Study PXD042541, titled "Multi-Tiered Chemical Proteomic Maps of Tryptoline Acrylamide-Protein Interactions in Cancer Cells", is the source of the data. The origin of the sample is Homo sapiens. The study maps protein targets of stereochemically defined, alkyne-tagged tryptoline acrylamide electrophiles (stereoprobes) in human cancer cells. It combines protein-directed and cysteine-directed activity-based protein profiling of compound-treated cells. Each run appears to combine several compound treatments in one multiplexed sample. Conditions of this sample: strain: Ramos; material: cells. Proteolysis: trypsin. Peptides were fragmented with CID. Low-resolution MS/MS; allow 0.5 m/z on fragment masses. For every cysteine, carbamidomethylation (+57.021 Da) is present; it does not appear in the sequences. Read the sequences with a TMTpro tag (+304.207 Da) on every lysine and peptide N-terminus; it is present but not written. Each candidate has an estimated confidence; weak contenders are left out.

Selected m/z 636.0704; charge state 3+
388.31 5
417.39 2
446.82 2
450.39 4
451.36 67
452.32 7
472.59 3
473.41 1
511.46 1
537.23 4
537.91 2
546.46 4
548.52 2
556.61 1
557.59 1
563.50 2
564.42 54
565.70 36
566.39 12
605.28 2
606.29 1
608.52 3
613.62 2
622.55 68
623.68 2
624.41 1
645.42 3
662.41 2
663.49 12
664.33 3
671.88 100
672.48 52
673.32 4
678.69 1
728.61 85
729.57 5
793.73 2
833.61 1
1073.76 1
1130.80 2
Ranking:
1. VIQEGLEGLVLK (near certain)
Modifications: only the fixed ones
Chemical formula: C75[13C]14H154N16[15N]4O24
Matched intensity: 79%
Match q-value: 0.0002
Stretches of unproven order: V1-Q3, E4-E7
Peaks accounted for:
451.36 y(1)
452.32 y(1) M+1
537.23 b(7)(2+)
546.46 y(2)-18
564.42 y(2)
565.70 b(8)(2+)
613.62 b(9)-18(2+)
622.55 b(9)(2+)
645.42 b(3)
663.49 y(3)
664.33 y(3) M+1
671.88 b(10)(2+)
728.61 b(11)(2+)